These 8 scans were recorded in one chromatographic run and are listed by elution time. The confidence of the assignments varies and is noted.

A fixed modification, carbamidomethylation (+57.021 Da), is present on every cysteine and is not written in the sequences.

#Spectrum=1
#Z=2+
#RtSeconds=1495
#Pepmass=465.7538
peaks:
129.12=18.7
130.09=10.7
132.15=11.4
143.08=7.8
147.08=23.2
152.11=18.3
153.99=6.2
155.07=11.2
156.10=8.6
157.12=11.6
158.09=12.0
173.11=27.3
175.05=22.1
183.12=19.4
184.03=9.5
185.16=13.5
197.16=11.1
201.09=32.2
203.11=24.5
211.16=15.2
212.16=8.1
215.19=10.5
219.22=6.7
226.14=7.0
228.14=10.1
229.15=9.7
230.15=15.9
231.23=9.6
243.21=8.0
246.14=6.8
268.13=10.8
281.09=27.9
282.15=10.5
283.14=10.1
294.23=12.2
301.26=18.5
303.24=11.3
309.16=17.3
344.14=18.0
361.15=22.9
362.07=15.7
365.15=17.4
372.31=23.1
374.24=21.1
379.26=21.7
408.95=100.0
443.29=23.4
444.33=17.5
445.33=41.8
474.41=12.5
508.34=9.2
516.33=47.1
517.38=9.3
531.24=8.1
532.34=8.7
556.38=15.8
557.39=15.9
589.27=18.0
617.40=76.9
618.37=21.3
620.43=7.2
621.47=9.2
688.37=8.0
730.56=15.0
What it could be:
1) EALTAAAGAR - 99%
Precursor mass error: +0.0 ppm
Share of listed intensity explained: 37%
Stretches of unproven order: E1-A2
Marked peaks:
- y1, 175.05
- y2, 246.14
- y3, 303.24
- y4, 374.24
- y5, 445.33
- y6, 516.33
- y7, 617.40
- y7++, 309.16
- y8, 730.56
- b2, 201.09
- b6, 557.39
- y1-H2O, 157.12
- y1-NH3, 158.09
- y2-H2O, 228.14
- b2-H2O, 183.12
- a2, 173.11
- y6 isotope, 517.38
- y7 isotope, 618.37

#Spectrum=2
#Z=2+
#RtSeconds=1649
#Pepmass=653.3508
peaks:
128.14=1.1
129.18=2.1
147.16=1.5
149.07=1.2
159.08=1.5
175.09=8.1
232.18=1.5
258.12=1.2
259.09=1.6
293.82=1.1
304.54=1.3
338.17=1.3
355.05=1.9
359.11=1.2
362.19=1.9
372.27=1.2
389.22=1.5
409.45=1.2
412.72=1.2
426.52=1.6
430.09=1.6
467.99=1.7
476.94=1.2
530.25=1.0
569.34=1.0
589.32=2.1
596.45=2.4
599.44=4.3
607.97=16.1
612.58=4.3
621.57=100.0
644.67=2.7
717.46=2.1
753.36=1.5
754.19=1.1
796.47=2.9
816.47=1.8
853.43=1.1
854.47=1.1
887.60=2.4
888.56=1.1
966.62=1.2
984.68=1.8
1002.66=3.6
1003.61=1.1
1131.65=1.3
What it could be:
1) M[+15.9949]RDAVQTVITR - 90%
Precursor mass error: -0.0 ppm
Share of listed intensity explained: 6%
Stretches of unproven order: M1-D3, A4-T10
Marked peaks:
- y1, 175.09
- y8, 887.60
- y8 isotope, 888.56

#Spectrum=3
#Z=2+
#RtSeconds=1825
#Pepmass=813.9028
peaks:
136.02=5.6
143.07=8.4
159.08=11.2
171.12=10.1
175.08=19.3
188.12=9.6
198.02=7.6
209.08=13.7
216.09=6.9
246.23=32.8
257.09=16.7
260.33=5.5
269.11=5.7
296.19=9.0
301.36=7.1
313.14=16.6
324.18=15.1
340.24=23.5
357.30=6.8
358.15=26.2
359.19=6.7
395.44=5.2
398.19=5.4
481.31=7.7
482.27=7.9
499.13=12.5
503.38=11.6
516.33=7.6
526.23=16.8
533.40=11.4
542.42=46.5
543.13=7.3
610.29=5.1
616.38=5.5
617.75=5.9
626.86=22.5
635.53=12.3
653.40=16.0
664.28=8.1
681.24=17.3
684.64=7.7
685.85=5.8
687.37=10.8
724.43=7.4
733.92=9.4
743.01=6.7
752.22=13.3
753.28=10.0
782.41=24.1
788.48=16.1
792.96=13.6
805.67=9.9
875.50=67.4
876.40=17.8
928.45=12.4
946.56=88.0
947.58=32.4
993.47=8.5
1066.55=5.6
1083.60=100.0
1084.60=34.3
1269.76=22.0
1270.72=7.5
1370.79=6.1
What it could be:
1) AANTWHASTAIQEAR - 99%
Precursor mass error: +0.0 ppm
Share of listed intensity explained: 75%
Stretches of unproven order: Q12-E13
Marked peaks:
- y1, 175.08
- y2, 246.23
- y4, 503.38
- y5, 616.38
- y6, 687.37
- y7, 788.48
- y8, 875.50
- y9, 946.56
- y10, 1083.60
- y10++, 542.42
- y11, 1269.76
- y11++, 635.53
- y12, 1370.79
- y13++, 743.01
- b2, 143.07
- b3, 257.09
- b4, 358.15
- b6, 681.24
- b7, 752.22
- y3-H2O, 357.30
- y9-H2O, 928.45
- y10-NH3, 1066.55
- y10-H2O++, 533.40
- y13-H2O++, 733.92
- b4-H2O, 340.24
- b5-H2O, 526.23
- b6-NH3, 664.28
- b10-H2O, 993.47
- a5, 516.33
- a6, 653.40
- a7, 724.43
- immonium W, 159.08
- b4 isotope, 359.19
- y8 isotope, 876.40
- y9 isotope, 947.58
- y10 isotope, 1084.60
- y11 isotope, 1270.72

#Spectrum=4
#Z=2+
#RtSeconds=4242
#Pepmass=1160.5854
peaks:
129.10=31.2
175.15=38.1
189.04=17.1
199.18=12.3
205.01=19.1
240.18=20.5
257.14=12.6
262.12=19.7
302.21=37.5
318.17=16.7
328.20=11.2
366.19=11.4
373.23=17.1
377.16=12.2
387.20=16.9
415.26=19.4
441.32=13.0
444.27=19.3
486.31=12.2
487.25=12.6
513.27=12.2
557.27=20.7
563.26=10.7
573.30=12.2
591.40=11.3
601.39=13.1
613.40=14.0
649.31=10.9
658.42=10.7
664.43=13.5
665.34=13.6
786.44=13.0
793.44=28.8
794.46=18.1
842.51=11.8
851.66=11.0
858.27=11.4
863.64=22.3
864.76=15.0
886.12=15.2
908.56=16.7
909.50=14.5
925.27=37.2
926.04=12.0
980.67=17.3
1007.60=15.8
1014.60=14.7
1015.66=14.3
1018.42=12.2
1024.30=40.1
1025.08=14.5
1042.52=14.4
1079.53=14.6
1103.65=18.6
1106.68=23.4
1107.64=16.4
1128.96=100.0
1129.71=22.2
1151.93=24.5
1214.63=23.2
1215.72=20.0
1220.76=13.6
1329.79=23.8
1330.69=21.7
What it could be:
1) GMLLAAEKLDAETALQTGM[+15.9949]ANR - 90%
Precursor mass error: -0.0 ppm
Share of listed intensity explained: 25%
Stretches of unproven order: G1-M2, E7-D10, A11-L15, T17-N21
Marked peaks:
- y1, 175.15
- y6, 665.34
- y7, 793.44
- b2, 189.04
- b3, 302.21
- b4, 415.26
- b5, 486.31
- b6, 557.27
- b10, 1042.52
- a4, 387.20
- a7, 658.42
- a8, 786.44
- a10, 1014.60
- a12, 1214.63
- y7 isotope, 794.46

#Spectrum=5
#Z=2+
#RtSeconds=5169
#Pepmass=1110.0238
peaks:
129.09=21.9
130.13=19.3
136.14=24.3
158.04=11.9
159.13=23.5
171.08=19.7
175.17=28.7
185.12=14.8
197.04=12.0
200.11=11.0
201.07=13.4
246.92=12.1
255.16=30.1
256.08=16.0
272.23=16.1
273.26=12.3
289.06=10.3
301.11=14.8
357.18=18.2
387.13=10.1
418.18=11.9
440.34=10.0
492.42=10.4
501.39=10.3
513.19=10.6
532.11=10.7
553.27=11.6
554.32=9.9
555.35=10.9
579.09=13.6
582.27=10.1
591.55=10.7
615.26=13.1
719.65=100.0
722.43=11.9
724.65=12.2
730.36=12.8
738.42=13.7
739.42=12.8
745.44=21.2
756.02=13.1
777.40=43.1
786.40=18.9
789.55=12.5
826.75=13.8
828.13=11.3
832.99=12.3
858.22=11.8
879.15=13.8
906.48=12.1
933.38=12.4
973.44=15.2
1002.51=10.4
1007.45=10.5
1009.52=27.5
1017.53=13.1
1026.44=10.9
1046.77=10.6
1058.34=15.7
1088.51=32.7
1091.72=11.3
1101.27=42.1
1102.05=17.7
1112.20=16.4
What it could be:
1) TTWYDDVRFEEVSVGYPR - 90%
Precursor mass error: -0.0 ppm
Share of listed intensity explained: 39%
Stretches of unproven order: T1-D6, V7-E10, V12-S13, G15-Y16, P17-R18
Marked peaks:
- y2, 272.23
- y4, 492.42
- y5, 591.55
- y7, 777.40
- y8, 906.48
- y12++, 719.65
- y1-NH3, 158.04
- y2-NH3, 255.16
- y3-NH3, 418.18
- y9-H2O, 1017.53
- b2-H2O, 185.12
- a8, 1009.52
- y1 or a2, 175.17
- p-H2O++, 1101.27
- immonium Y, 136.14
- immonium W, 159.13

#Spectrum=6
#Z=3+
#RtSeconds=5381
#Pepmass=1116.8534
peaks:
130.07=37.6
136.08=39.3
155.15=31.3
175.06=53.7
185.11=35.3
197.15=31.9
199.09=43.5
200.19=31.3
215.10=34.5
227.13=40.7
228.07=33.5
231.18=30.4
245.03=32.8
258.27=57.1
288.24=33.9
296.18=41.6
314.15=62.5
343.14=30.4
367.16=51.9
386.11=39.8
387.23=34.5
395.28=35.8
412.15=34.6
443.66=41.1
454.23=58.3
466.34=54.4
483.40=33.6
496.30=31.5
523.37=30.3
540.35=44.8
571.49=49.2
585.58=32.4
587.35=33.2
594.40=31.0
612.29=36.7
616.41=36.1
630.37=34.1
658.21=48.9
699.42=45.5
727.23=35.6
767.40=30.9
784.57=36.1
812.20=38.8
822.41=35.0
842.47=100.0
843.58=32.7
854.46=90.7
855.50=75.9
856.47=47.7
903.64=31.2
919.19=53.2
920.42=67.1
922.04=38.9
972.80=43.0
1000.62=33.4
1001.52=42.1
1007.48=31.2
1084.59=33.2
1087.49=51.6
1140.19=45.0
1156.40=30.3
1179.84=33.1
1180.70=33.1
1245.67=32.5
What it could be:
1) QSPVAGEDAVDAMLSTM[+15.9949]SAPESASGTPEQVIEK - 45%
2) QSPVAGEDAVDAM[+15.9949]LSTMSAPESASGTPEQVIEK - 40%
Marked peaks, assuming the first:
- y5, 616.41
- y7, 842.47
- y9, 1000.62
- y10, 1087.49
- y12, 1245.67
- b4, 412.15
- b5, 483.40
- b6, 540.35
- y7 isotope, 843.58

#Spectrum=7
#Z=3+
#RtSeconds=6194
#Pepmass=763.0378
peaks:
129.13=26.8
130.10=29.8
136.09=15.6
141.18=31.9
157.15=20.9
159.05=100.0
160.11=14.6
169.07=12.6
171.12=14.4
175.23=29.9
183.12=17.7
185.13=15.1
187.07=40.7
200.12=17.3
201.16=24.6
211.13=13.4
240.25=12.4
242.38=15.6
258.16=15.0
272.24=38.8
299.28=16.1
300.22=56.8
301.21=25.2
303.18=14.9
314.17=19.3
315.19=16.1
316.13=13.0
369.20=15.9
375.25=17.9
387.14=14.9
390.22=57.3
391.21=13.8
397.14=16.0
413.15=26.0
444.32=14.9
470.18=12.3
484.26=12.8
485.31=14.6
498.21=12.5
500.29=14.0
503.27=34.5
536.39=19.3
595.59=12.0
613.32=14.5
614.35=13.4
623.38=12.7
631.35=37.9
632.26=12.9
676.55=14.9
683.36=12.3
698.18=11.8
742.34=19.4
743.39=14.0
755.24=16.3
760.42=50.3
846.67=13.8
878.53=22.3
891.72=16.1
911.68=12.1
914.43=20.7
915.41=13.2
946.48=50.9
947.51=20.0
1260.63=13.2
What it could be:
1) LWLAEEGDIDAQWEQLSQR - 99%
Precursor mass error: -0.0 ppm
Share of listed intensity explained: 48%
Stretches of unproven order: L1-W2, G7-D8, D10-Q12
Marked peaks:
- y1, 175.23
- y2, 303.18
- y3, 390.22
- y4, 503.27
- y5, 631.35
- y6, 760.42
- y7, 946.48
- y10, 1260.63
- b2, 300.22
- b3, 413.15
- b4, 484.26
- b5, 613.32
- b6, 742.34
- b8, 914.43
- y1-H2O, 157.15
- y4-H2O, 485.31
- a2, 272.24
- immonium W, 159.05
- y3 isotope, 391.21
- y5 isotope, 632.26
- b8 isotope, 915.41
- y7 isotope, 947.51

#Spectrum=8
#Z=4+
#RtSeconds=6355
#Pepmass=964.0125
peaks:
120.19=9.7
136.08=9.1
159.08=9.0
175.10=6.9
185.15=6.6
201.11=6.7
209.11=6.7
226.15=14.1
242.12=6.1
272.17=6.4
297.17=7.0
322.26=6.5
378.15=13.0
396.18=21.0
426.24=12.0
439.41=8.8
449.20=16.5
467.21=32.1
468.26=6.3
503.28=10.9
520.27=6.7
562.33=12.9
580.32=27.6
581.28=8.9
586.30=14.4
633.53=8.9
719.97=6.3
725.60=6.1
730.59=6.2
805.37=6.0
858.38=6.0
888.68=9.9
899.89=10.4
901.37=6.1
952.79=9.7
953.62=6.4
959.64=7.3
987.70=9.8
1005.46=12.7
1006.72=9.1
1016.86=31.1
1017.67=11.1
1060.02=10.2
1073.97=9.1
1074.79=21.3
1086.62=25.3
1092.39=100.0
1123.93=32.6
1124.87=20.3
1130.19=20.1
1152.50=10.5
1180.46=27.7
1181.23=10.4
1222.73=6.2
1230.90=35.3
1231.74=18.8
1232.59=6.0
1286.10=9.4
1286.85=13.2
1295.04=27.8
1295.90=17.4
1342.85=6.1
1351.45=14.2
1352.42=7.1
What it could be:
1) EEHALPGAAEFLQTLVDKERPFLVLTNNSIFTPR - 99%
Precursor mass error: -0.0 ppm
Share of listed intensity explained: 58%
Stretches of unproven order: E1-H3, P6-A8, A9-E10, E19-I30, F31-T32
Marked peaks:
- y1, 175.10
- y2, 272.17
- y4, 520.27
- y16++, 952.79
- y17++, 1016.86
- y18++, 1073.97
- y19++, 1123.93
- y20++, 1180.46
- y21++, 1230.90
- y22++, 1295.04
- y23++, 1351.45
- y23+++, 901.37
- y29+++, 1092.39
- b3, 396.18
- b4, 467.21
- b5, 580.32
- b8, 805.37
- b10, 1005.46
- b11, 1152.50
- b3-H2O, 378.15
- b4-H2O, 449.20
- b5-H2O, 562.33
- b9-H2O, 858.38
- b10++ or y4-NH3, 503.28
- y5 or b12++, 633.53
- p-H2O++++, 959.64
- immonium F, 120.19
- b4 isotope, 468.26
- b5 isotope, 581.28

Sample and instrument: Sample: Mycolicibacterium smegmatis. Conditions of this sample: material: whole cells; medium: Middlebrook 7H9; time: mid-exponential phase (OD600 0.8); genotype: wild type. The digesting enzyme was trypsin. Measured on Orbitrap Fusion. Low-resolution MS/MS; allow 0.5 m/z on fragment masses.